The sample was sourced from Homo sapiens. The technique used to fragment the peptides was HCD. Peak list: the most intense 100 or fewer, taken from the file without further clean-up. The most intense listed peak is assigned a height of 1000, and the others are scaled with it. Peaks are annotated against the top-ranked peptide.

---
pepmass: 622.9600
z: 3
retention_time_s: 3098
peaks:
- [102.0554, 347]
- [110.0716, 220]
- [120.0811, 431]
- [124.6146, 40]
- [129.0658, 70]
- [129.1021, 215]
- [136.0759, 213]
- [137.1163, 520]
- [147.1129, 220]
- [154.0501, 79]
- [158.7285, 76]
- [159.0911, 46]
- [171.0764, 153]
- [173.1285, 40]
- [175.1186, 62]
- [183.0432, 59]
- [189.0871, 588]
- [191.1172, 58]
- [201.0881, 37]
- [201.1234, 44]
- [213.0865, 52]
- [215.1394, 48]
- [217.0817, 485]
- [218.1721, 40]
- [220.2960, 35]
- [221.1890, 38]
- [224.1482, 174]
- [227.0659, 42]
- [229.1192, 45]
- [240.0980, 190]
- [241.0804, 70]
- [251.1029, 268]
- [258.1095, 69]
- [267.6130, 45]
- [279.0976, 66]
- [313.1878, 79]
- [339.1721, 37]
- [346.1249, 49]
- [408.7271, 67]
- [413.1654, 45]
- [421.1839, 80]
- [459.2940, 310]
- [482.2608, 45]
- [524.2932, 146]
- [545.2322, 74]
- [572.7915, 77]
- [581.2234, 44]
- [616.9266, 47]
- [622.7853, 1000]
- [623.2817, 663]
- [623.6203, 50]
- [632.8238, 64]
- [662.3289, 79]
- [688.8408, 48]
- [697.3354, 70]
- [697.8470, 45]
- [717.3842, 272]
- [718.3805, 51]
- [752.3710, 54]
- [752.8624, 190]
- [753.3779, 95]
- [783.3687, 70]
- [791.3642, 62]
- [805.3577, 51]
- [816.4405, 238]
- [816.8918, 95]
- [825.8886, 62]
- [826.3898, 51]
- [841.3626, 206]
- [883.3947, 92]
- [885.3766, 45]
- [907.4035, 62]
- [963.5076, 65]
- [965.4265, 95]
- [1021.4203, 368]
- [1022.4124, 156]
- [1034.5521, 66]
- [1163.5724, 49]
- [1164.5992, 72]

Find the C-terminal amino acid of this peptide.
Lysine [K].

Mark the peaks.
147.1129 y1 +K | 459.2940 y4 +PSK | 717.3842 y6 +EE | 816.4405 y7 +V | 408.7271 y7^2 | 963.5076 y8 +F | 482.2608 y8^2 | 1034.5521 y9 +A | 632.8238 y11^2 +TE | 697.3354 y12^2 +E | 825.8886 y14^2 +EQ | 217.0817 b2 +SE | 346.1249 b3 +E | 129.1021 y1-H2O | 688.8408 y12-NH3^2 | 752.3710 y13-H2O^2 | 752.8624 y13-NH3^2 | 816.8918 y14-H2O^2 | 189.0871 a2 | 313.1878 int(PSK) | 102.0554 E immonium | 120.0811 F immonium | 826.3898 y14^2 M+1

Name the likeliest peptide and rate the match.
SEEQETEAFVEEPSKK, 99%

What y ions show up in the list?
y1, y4, y6, y7, y8, y9, y11, y12 and y14.